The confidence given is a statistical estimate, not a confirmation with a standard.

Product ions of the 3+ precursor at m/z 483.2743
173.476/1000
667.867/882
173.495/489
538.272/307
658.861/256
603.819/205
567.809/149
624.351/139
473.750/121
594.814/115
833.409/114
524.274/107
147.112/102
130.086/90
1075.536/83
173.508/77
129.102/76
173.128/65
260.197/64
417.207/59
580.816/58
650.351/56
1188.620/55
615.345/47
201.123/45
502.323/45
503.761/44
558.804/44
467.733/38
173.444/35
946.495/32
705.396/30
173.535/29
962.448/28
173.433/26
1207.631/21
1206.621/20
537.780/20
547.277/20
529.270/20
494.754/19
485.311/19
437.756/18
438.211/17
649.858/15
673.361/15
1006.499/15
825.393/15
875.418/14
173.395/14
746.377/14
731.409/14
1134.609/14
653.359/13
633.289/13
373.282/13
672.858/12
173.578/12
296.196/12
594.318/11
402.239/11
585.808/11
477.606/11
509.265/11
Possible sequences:
  ISLPVIGLDEILK with a calcium ion in place of two protons (+37.947 Da) (unlocalised)	90%
Observed mass: 1446.801 Da
What each peak is:
173.476/1000 <?>
667.867/882 <y12^2>
173.495/489 <?>
538.272/307 <?>
658.861/256 <y12-18^2>
603.819/205 <?>
567.809/149 <y10^2>
624.351/139 <y11^2>
473.750/121 <?>
594.814/115 <?>
833.409/114 <?>
524.274/107 <?>
147.112/102 <y1>
130.086/90 <y1-17>
1075.536/83 <b10>
173.508/77 <?>
129.102/76 <y1-18>
173.128/65 <a2>
260.197/64 <y2>
417.207/59 <?>
580.816/58 <?>
650.351/56 <?>
1188.620/55 <b11>
615.345/47 <y11-18^2>
201.123/45 <b2>
502.323/45 <y4>
503.761/44 <?>
558.804/44 <y10-18^2>
467.733/38 <?>
173.444/35 <?>
946.495/32 <b9>
705.396/30 <?>
173.535/29 <?>
962.448/28 <?>
173.433/26 <?>
1207.631/21 <?>
1206.621/20 <?>
537.780/20 <?>
547.277/20 <?>
529.270/20 <?>
494.754/19 <?>
485.311/19 <?>
437.756/18 <?>
438.211/17 <?>
649.858/15 <?>
673.361/15 <?>
1006.499/15 <?>
825.393/15 <?>
875.418/14 <?>
173.395/14 <?>
746.377/14 <?>
731.409/14 <?>
1134.609/14 <y10>
653.359/13 <?>
633.289/13 <internal PVIGLD[Cation:Ca]>
373.282/13 <y3>
672.858/12 <?>
173.578/12 <?>
296.196/12 <b3-18>
594.318/11 <?>
402.239/11 <?>
585.808/11 <?>
477.606/11 <?>
509.265/11 <?>

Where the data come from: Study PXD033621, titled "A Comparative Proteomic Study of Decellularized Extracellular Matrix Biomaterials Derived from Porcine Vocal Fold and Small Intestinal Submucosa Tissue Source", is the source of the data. The sample was obtained from Sus scrofa. Sample conditions: material: vocal fold; treatment: native (not decellularized). Proteins were cut into peptides with trypsin. Acquisition was done on Orbitrap Fusion.